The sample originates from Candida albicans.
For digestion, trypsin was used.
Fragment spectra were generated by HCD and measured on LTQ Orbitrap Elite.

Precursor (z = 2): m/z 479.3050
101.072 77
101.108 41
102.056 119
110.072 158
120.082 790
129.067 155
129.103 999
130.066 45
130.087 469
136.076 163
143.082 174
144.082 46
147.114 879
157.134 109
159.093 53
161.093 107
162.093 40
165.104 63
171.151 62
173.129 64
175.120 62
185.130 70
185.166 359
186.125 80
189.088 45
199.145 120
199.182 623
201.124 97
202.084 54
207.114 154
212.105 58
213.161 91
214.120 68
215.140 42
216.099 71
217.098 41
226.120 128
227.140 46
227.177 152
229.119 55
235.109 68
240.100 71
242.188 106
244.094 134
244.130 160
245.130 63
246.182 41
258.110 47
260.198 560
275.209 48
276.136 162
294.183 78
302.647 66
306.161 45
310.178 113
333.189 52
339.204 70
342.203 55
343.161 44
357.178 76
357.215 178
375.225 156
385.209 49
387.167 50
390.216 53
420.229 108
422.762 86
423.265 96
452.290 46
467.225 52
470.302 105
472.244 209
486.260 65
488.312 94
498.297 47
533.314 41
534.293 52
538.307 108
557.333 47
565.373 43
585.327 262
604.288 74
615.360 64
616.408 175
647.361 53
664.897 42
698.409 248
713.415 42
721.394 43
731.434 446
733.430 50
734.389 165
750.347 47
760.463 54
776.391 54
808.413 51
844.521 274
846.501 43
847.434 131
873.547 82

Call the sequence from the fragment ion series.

The precursor ion (m/z 479.3050, charge 2+) has a neutral mass of 956.595 Da.

y ladder as read from the C-terminus, with water plus a proton (19.018) as the base:
y1 147.114: +128.096 = K
y2 260.198: +113.084 = L/I
y3 375.225: +115.027 = D
y4 488.312: +113.087 = L/I
y5 616.408: +128.096 = K
y6 731.434: +115.026 = D
y7 844.521: +113.087 = L/I
Spacing between the final y ion and MH+: 113.08 = L/I

The b-ion series, read from the N-terminus, with a start of 1.007 (one proton):
b2 227.177: +226.170 = perhaps L/I + L/I
b3 342.203: +115.026 = D
b4 470.302: +128.099 = K
b6 698.409: +228.107 = a gap that fits D + L/I, or E + V, or M + P (order open)
(MH+ - H2O) less the final b ion: 241.18 = a gap that fits K + L/I (order open)

The matched sequence, ILDKLDLK, has a theoretical mass of 956.591 Da. These steps cannot tell L from I.

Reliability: 0.99
Fragment ions: y1 = 147.114; y2 = 260.198; y3 = 375.225; y4 = 488.312; y5 = 616.408; y6 = 731.434; y7 = 844.521; y7 2+ = 422.762; b2 = 227.177; b3 = 342.203; b4 = 470.302; b6 = 698.409; y1-H2O = 129.103; y1-NH3 = 130.087; y2-H2O = 242.188; y3-H2O = 357.215; y6-H2O = 713.415; b4-H2O = 452.290; b4-NH3 2+ = 227.140; b5-H2O = 565.373; a2 = 199.182; internal DKLD = 472.244; immonium K = 101.108